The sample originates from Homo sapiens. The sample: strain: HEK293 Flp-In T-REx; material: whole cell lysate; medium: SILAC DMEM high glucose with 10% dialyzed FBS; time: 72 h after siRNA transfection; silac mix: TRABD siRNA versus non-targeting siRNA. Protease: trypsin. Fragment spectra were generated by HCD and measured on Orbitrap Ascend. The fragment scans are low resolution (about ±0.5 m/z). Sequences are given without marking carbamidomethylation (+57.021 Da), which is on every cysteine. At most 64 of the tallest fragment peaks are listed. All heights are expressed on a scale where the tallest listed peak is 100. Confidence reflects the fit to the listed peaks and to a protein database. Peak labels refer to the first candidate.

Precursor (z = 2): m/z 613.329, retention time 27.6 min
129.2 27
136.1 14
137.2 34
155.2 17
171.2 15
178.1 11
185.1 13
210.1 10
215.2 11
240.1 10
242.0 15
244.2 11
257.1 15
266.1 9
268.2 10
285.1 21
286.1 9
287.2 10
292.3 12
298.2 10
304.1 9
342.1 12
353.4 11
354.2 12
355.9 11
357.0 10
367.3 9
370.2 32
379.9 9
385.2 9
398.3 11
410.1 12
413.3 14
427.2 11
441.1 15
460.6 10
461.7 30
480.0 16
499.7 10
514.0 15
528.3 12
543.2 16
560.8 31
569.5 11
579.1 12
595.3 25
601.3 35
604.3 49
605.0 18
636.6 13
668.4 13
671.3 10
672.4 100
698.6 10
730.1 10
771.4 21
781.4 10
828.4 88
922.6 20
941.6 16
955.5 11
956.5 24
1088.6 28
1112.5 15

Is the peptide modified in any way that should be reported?
Reportable modification: yes; a heavy SILAC label on R14.

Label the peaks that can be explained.
672.4,y7
828.4,y9
604.3,p-H2O++
601.3,y6
370.2,a5
285.1,b4
771.4,y8
941.6,y10
171.2,b2
257.1,a4
1112.5,y13
185.1,y1
528.3,y12++
398.3,b5
210.1,b3-H2O
268.2,y2-H2O or b4-NH3
499.7,y11++

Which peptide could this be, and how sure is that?
1. LGGGLGVAGGNSTR[+10.0083] (confident)

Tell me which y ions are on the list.
y1, y6, y7, y8, y9, y10, y11, y12 and y13.

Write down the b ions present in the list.
b2, b4 and b5.

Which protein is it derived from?
Mediator of RNA polymerase II transcription subunit 4 (MED4, Q9NPJ6), residues 14 to 27.

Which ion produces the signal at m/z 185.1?
The signal at m/z 185.1 corresponds to y1, namely the last residue (R), charge 1+.